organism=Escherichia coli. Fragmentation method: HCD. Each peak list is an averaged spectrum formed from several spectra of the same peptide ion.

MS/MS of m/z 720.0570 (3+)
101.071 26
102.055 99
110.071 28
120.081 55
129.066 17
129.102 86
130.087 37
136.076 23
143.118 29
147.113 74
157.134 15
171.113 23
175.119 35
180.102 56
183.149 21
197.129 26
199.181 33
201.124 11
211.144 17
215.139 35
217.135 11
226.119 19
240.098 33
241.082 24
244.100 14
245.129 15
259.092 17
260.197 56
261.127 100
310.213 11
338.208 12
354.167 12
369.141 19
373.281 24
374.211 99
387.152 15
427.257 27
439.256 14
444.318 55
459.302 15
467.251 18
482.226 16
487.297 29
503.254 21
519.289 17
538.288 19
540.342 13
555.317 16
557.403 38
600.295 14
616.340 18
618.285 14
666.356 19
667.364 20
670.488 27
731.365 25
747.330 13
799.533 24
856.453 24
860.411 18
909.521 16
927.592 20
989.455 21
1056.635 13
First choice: IM(+15.99)LLEDEELEQEIIALIK (secure)
Mods: oxidation on M2
Chemical formula: C96H164N20O33S
Theoretical neutral mass: 2157.1490 Da
Share of listed intensity explained: 58%
Protein match: Phosphoenolpyruvate-protein phosphotransferase (ptsI, P08839)
Annotation: 101.071 immonium Q, 102.055 immonium E, 129.102 y1-H2O, 130.087 y1-NH3, 147.113 y1, 197.129 b2-CH4SO, 260.197 y2, 261.127 b2, 310.213 b3-CH4SO, 369.141 internal EQE-H2O, 373.281 y3, 374.211 b3, 387.152 internal EQE, 427.257 internal EIIA, 444.318 y4, 459.302 a4, 487.297 b4, 503.254 internal M(+15.99)LLE, 557.403 y5, 616.340 b5, 667.364 b6-CH4SO, 670.488 y6, 731.365 b6, 799.533 y7, 860.411 b7, 927.592 y8, 989.455 b8, 1056.635 y9